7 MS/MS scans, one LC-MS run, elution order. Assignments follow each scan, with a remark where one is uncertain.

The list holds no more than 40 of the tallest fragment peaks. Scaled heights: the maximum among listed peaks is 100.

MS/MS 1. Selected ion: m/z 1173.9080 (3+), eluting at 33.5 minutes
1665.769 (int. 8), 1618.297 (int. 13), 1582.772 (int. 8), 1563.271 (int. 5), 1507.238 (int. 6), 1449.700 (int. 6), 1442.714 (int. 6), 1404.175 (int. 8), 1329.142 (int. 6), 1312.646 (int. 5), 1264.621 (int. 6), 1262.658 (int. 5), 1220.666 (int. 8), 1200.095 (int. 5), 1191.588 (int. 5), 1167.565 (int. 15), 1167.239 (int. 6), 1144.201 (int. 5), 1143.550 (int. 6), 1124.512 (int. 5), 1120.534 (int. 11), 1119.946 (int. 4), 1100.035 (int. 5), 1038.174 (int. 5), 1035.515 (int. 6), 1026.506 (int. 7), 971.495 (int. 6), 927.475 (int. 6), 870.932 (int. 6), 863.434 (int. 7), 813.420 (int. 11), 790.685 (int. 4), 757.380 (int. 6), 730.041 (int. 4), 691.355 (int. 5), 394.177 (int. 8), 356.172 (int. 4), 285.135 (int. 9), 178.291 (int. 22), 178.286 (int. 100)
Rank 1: HFAATGKPLFSSHMIDLSEESLQENIEIC[Carbamidomethyl]SK selected as M+1 [90%]
Modified residues: carbamidomethylation on C29
Molecular formula: C153H240N40O51S2
Theoretical neutral mass: 3517.6858 Da
Order not fixed by the main ion series: H1-F2, A4-H13, M14-I15, S18-E19, Q23-E24, N25-I28, C29-K31
Interpreted peaks:
mz,ion
394.177,y(3)
863.434,y(7)
1120.534,y(9)
1449.700,y(12)
1665.769,y(14)
285.135,b(2)
356.172,b(3)
691.355,b(13)++
813.420,b(15)++
870.932,b(16)++
927.475,b(17)++
1035.515,b(19)++
1100.035,b(20)++
1143.550,b(21)++
1200.095,b(22)++
1563.271,b(28)++
1026.506,b(19)-H2O++
1191.588,b(22)-NH3++
1167.565,prec-H2O+++

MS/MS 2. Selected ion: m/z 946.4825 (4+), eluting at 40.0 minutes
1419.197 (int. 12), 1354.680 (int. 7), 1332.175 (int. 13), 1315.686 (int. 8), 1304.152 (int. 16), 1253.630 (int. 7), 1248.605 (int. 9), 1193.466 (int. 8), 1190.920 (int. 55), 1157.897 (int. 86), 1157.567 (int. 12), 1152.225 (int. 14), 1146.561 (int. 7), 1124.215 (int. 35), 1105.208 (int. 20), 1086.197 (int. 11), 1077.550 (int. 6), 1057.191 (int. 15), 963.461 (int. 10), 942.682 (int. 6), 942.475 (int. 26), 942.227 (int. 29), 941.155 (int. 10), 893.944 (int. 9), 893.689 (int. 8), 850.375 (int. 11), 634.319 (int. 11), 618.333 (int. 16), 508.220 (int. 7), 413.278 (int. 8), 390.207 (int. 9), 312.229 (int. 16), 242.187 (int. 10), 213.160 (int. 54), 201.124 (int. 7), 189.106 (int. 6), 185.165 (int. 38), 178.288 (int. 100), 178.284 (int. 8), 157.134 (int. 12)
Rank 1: VLVTGGSGYIGSHTC[Carbamidomethyl]VQLLQNGHDVIILDNLC[Carbamidomethyl]NSK selected as M+1 [30%]; or VLVTGGSGYIGSHTC[Carbamidomethyl]VQLLQN[Deamidated]GHDVIILDNLC[Carbamidomethyl]NSK [25%]; or none of these [45%]
Interpreted peaks, assuming the first:
mz,ion
508.220,y(4)
850.375,y(7)
963.461,y(8)
1157.567,y(32)+++
213.160,b(2)
312.229,b(3)
413.278,b(4)
185.165,a(2)
1157.897,y(32)+++ 13C

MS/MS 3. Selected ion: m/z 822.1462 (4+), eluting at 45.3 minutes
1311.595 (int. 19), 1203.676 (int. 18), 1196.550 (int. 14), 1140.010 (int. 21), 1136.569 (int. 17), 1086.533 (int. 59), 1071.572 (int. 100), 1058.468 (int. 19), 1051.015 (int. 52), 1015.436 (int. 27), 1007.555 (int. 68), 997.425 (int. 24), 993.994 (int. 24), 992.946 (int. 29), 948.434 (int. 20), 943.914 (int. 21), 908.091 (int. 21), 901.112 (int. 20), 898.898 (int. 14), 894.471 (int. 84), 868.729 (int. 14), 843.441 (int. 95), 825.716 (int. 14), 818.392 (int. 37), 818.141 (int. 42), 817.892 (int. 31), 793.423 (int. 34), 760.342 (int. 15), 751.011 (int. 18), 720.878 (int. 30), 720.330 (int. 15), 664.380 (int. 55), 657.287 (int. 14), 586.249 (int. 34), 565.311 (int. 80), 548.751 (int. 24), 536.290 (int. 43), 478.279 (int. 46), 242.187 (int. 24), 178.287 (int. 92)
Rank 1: GDGEQVAGGE[Methyl]TVANWDPHTM[Oxidation]PVITEVSGFVR [35%]; or none of these [65%]
Interpreted peaks:
mz,ion
478.279,y(4)
565.311,y(5)
664.380,y(6)
793.423,y(7)
894.471,y(8)
1007.555,y(9)
1203.676,y(11)
843.441,y(15)++
993.994,y(17)++
1051.015,y(18)++
1086.533,y(19)++
586.249,b(6)
657.287,b(7)
1015.436,b(11)
1140.010,b(22)++
1196.550,b(23)++
1311.595,b(25)++
997.425,b(11)-H2O
817.892,prec-NH3++++
818.141,prec-NH3++++ 13C
818.392,prec-NH3++++ 13C2

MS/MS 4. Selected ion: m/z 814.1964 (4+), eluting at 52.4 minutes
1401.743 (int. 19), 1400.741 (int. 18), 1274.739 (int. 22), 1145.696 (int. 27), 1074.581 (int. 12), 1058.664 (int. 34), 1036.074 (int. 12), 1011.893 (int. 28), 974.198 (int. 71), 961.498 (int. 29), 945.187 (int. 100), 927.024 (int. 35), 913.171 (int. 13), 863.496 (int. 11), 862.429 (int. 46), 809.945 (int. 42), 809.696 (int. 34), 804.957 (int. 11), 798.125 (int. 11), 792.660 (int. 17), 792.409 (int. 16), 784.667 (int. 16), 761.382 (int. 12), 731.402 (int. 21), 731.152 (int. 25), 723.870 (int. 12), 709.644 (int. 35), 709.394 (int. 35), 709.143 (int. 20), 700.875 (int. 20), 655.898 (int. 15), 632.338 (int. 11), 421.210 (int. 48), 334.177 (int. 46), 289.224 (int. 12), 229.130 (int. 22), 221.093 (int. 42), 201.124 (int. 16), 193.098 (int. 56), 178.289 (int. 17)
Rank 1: GYLSPYFINKPETGAVELESPFILLADK[Methyl]K [35%]; or KVDIKPFAIQGLPMSVQPTQLVTETLNER selected as M+1 [30%]; or none of these [35%]
More than one peptide fits the precursor and some of the fragments.
Interpreted peaks, assuming the first:
mz,ion
289.224,y(2)
1058.664,y(9)
1145.696,y(10)
1274.739,y(11)
1036.074,y(19)++
945.187,y(25)+++
974.198,y(26)+++
1011.893,y(27)+++
221.093,b(2)
334.177,b(3)
421.210,b(4)
863.496,y(16)-H2O++
193.098,a(2)
809.696,prec-H2O++++
201.124,internal-LS
809.945,prec-H2O++++ 13C

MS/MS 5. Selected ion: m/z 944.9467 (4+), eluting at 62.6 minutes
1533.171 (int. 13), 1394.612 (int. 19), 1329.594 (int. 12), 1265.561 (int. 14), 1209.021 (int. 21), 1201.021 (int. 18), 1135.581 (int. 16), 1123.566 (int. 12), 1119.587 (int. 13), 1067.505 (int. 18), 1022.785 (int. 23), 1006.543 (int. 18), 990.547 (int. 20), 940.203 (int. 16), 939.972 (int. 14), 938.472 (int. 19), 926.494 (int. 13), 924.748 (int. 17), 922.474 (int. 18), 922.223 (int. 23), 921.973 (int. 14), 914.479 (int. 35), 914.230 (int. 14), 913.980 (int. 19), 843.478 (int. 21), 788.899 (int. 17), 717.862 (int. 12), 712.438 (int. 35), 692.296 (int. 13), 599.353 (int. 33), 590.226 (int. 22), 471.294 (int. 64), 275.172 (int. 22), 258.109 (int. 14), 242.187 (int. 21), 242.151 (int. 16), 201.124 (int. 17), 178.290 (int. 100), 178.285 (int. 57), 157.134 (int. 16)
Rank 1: YSMPVPMM[Oxidation]NIIN[Deamidated]GGEHADNNVDIQEFMIQPVGAK [40%]; or YSMPVPM[Oxidation]MNIINGGEHADNN[Deamidated]VDIQEFMIQPVGAK [10%]; or YSMPVPMM[Oxidation]NIINGGEHADNN[Deamidated]VDIQEFMIQPVGAK [10%]; or YSMPVPMM[Oxidation]N[Deamidated]IINGGEHADNNVDIQEFMIQPVGAK [10%]; or none of these [30%]
The fragments leave the site open.
Interpreted peaks, assuming the first:
mz,ion
275.172,y(3)
471.294,y(5)
599.353,y(6)
712.438,y(7)
843.478,y(8)
990.547,y(9)
1119.587,y(10)
1209.021,b(22)++
1265.561,b(23)++
1329.594,b(24)++
1533.171,b(27)++
201.124,y(2)-NH3

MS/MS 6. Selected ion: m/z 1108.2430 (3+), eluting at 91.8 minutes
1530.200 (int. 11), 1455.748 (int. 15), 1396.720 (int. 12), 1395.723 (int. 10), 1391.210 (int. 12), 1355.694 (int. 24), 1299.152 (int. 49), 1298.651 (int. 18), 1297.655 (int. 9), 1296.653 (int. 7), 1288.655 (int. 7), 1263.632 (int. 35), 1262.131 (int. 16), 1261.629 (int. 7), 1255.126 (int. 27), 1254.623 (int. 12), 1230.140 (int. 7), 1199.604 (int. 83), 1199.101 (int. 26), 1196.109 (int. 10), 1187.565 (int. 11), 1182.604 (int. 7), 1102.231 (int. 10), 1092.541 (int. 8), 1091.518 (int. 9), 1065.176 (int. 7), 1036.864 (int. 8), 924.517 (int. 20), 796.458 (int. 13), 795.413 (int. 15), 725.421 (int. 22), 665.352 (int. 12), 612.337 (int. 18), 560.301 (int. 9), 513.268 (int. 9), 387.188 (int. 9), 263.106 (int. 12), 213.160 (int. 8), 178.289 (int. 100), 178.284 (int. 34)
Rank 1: VLAEQALAQPTTDELM[Oxidation]TLVNKFIEEKTIC[Carbamidomethyl] selected as M+1 [55%]; or none of these [45%]
Interpreted peaks:
mz,ion
1199.604,y(20)++
1263.632,y(21)++
1299.152,y(22)++
1355.694,y(23)++
1391.210,y(24)++
213.160,b(2)
612.337,b(6)
725.421,b(7)
796.458,b(8)
924.517,b(9)
1254.623,y(21)-H2O++
1255.126,y(21)-NH3++
1102.231,prec-NH3+++
387.188,internal-EEK

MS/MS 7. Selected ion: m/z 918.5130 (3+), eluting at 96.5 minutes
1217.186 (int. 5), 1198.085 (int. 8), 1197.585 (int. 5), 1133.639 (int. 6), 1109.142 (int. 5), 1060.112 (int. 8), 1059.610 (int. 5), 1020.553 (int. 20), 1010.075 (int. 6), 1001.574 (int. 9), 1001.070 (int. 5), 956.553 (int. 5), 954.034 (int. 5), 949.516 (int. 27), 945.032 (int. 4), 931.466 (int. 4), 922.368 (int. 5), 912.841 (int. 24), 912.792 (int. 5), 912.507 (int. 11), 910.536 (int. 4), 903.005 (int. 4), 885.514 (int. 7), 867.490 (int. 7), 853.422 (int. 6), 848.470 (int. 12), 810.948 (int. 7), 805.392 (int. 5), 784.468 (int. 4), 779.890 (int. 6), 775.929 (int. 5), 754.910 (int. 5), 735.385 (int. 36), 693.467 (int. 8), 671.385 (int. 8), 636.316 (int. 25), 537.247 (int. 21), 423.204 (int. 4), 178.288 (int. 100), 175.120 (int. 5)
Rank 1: AGKPLLIIAE[Methyl]DVEGEALATLVVNTM[Oxidation]R [10%]; or AGKPLLIIAEDVE[Methyl]GEALATLVVNTM[Oxidation]R [10%]; or AGKPLLIIAEDVEGE[Methyl]ALATLVVNTM[Oxidation]R [10%]; or none of these [70%]
The fragments leave the site open.
Interpreted peaks, assuming the first:
mz,ion
175.120,y(1)
423.204,y(3)
537.247,y(4)
636.316,y(5)
735.385,y(6)
848.470,y(7)
949.516,y(8)
1020.553,y(9)
1133.639,y(10)
693.467,b(7)
810.948,b(16)++
867.490,b(17)++
903.005,b(18)++
1010.075,b(20)++
1059.610,b(21)++
1109.142,b(22)++
671.385,y(6)-CH4SO
784.468,y(7)-CH4SO
885.514,y(8)-CH4SO
956.553,y(9)-CH4SO
1001.070,b(20)-H2O++
912.507,prec-H2O+++
912.841,prec-NH3+++
1001.574,b(20)-H2O++ 13C
1060.112,b(21)++ 13C

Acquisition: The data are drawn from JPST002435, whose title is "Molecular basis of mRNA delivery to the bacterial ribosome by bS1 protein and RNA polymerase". The biological source of the sample is Escherichia coli. Whole-cell cross-linking of E. coli, RpoB pull-down, digestion, peptide size-exclusion chromatography fractionation; LC-MS/MS on Orbitrap Fusion Lumos. The protease used was trypsin. Precursors were fragmented using HCD; instrument: Orbitrap Fusion Lumos.